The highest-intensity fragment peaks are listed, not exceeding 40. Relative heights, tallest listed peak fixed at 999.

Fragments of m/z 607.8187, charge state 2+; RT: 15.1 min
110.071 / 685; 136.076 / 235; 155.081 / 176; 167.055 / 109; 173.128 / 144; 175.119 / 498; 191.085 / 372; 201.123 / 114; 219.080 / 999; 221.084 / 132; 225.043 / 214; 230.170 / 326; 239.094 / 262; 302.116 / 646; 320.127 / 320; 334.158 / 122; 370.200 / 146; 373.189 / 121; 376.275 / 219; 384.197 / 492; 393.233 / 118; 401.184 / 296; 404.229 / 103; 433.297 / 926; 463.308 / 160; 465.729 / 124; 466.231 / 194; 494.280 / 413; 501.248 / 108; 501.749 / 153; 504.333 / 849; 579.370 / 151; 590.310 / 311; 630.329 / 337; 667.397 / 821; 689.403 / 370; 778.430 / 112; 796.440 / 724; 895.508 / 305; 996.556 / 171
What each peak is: imm(Y) = 136.076, b2-CH4SO = 155.081, int(TV-CO) = 173.128, a2 = 191.085, int(TV) = 201.123, b2 = 219.080, whole tag = 230.170, b3-H2O = 302.116, b3 = 320.127, y1 = 376.275, b4-H2O = 401.184, y2 = 433.297, y3 = 504.333, y4 = 667.397, y5-H2O = 778.430, y5 = 796.440, y6 = 895.508, y7 = 996.556
Ranking:
* M[+15.9949]ATVEYAGK[+229.1629]: 0.99
Modifications: oxidation on M1 and a TMT 6/10/11-plex tag on K9 | Elemental formula: C50[13C]4H88N11[15N]O17S | Theoretical neutral mass: 1213.6216 Da | Error: +1.1 ppm | Share of listed intensity explained: 59% | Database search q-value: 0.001 | Organism: Oceanidesulfovibrio marinus

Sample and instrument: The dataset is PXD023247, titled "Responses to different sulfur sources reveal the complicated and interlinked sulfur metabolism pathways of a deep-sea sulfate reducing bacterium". Species sampled: Oceanidesulfovibrio marinus. Experimental condition: run type: fraction series; strain: CS1; material: cells. The digesting enzyme was trypsin. Which instrument and fragmentation? Q Exactive Plus and HCD.